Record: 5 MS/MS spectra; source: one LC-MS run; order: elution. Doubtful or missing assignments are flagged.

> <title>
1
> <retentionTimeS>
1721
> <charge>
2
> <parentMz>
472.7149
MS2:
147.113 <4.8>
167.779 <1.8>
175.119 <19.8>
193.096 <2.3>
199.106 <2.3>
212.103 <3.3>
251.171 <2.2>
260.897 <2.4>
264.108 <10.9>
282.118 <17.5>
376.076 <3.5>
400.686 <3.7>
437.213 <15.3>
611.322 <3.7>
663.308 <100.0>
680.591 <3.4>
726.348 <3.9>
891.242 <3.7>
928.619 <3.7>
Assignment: SGHPEFDR [firm]
Mass error: +0.5 ppm
Backbone bonds with an ion: 4 of 7
Termini: one end was not made by the enzyme
Matched peaks: 175.119 = y1; 264.108 = b3-H2O; 282.118 = b3; 400.686 = y6 2+; 437.213 = y3; 663.308 = y5

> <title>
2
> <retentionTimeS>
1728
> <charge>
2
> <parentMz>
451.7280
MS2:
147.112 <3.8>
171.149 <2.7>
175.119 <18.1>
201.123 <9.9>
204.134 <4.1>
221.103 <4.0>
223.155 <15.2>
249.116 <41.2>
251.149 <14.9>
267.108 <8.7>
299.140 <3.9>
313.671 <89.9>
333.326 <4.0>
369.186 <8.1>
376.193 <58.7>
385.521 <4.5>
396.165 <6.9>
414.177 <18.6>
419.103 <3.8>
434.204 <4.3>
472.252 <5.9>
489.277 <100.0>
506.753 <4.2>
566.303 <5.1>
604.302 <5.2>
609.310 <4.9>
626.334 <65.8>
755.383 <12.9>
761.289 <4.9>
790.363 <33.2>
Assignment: FEHLSNR [firm]
Mass error: +0.9 ppm
Backbone bonds with an ion: 5 of 6
Termini: one end was not made by the enzyme
Matched peaks: 175.119 = y1; 201.123 = LS internal; 223.155 = HL-CO internal; 251.149 = HL internal; 267.108 = EH internal; 313.671 = y5 2+; 369.186 = y6-H2O 2+; 376.193 = y3; 396.165 = b3-H2O; 414.177 = b3; 472.252 = y4-NH3; 489.277 = y4; 609.310 = y5-NH3; 626.334 = y5; 755.383 = y6

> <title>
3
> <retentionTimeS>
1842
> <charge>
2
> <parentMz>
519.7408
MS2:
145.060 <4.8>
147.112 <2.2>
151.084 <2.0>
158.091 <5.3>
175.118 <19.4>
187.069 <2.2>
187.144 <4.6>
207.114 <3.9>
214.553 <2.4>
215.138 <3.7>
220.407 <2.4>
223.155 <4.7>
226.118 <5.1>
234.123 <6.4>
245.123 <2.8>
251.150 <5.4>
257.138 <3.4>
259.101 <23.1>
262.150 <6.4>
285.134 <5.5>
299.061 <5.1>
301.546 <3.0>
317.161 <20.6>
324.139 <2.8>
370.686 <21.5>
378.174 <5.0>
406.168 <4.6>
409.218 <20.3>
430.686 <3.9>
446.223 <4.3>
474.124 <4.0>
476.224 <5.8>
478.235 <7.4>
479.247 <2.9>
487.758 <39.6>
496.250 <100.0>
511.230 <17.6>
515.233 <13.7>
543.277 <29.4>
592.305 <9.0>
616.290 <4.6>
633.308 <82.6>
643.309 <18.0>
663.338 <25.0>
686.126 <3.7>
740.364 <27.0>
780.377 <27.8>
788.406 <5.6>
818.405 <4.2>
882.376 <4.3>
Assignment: SGNFHSFSR [firm]
Mass error: -0.8 ppm
Backbone bonds with an ion: 8 of 8
Termini: one end was not made by the enzyme
Matched peaks: 145.060 = b2; 158.091 = y1-NH3; 175.118 = y1; 245.123 = y2-NH3; 257.138 = FH-CO internal; 259.101 = b3; 262.150 = y2; 285.134 = FH internal; 317.161 = y5 2+; 378.174 = a4; 406.168 = b4; 409.218 = y3; 476.224 = y8 2+; 478.235 = y4-H2O; 496.250 = y4; 511.230 = prec-NH3 2+; 633.308 = y5; 780.377 = y6

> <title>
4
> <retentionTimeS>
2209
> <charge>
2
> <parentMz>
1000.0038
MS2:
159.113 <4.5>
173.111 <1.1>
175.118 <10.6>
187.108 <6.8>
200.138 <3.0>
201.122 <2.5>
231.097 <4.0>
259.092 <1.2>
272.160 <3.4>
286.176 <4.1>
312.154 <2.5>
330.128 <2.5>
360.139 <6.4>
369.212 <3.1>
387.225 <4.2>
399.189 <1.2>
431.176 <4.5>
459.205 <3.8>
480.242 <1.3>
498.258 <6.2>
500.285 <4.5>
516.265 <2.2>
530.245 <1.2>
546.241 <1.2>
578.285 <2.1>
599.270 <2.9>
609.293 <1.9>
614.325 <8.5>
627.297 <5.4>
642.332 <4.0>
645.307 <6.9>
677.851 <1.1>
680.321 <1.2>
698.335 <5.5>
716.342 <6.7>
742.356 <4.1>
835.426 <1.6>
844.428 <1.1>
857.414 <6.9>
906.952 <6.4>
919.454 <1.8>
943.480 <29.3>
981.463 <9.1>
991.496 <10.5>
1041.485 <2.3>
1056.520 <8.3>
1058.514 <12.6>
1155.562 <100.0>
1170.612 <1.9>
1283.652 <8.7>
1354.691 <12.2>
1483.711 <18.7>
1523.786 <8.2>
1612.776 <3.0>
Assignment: SVVTEEAKPN[+0.9840]SIENPIDR [firm]
Mass error: +1.2 ppm
Backbone bonds with an ion: 12 of 17
Matched peaks: 159.113 = a2; 175.118 = y1; 187.108 = b2; 200.138 = AK internal; 201.122 = VT internal; 231.097 = TE internal; 259.092 = EE internal; 286.176 = b3; 330.128 = EEA internal; 360.139 = TEE internal; 369.212 = b4-H2O; 387.225 = b4; 431.176 = TEEA internal; 459.205 = VTEE internal; 498.258 = b5-H2O; 500.285 = y4; 516.265 = b5; 578.285 = y10 2+; 614.325 = y5; 627.297 = b6-H2O; 642.332 = y11 2+; 645.307 = b6; 677.851 = y12 2+; 698.335 = b7-H2O; 716.342 = b7; 857.414 = y15 2+; 906.952 = y16 2+; 943.480 = y8; 991.496 = prec-NH3 2+; 1041.485 = y9-NH3; 1056.520 = b10; 1058.514 = y9; 1155.562 = y10; 1283.652 = y11; 1354.691 = y12; 1612.776 = y14

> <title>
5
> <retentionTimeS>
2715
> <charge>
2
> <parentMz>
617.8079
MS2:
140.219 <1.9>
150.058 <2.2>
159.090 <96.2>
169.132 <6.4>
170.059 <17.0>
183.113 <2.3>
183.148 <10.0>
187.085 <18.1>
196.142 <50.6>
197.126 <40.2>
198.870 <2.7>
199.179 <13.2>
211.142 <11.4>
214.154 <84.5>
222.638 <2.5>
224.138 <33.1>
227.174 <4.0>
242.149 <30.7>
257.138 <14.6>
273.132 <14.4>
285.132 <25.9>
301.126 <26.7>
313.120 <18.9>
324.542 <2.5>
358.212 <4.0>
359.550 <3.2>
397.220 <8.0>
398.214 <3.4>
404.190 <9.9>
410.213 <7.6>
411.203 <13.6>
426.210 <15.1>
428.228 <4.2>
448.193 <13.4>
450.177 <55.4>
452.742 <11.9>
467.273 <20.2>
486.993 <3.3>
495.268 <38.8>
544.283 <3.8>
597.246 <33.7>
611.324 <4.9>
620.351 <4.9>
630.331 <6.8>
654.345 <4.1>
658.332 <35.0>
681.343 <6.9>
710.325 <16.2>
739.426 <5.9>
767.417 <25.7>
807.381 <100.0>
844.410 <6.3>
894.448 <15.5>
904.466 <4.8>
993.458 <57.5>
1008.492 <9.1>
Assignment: QIWPLFHYM [tentative]; QLWPLFHYM [tentative]
These differ only by I and L, which have the same mass.
Matched peaks under the best match: 150.058 = y1; 159.090 = immonium W; 183.148 = PL-CO internal; 211.142 = PL internal; 214.154 = a2; 224.138 = b2-H2O; 242.149 = b2; 257.138 = FH-CO internal; 273.132 = HY-CO internal; 285.132 = FH internal; 301.126 = HY internal; 313.120 = y2; 358.212 = PLF internal; 397.220 = IWP internal; 398.214 = LFH internal; 404.190 = y6 2+; 410.213 = b3-H2O; 411.203 = b3-NH3; 428.228 = b3; 448.193 = FHY internal; 450.177 = y3; 452.742 = b7-H2O 2+; 495.268 = PLFH internal; 597.246 = y4; 620.351 = b5-H2O; 658.332 = PLFHY internal; 710.325 = y5; 767.417 = b6-H2O; 807.381 = y6; 993.458 = y7

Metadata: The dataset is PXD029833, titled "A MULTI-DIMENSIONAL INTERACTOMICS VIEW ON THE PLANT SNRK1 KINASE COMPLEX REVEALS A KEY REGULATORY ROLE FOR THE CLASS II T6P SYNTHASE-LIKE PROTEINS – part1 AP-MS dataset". Organism of origin: Arabidopsis thaliana. enzyme=trypsin.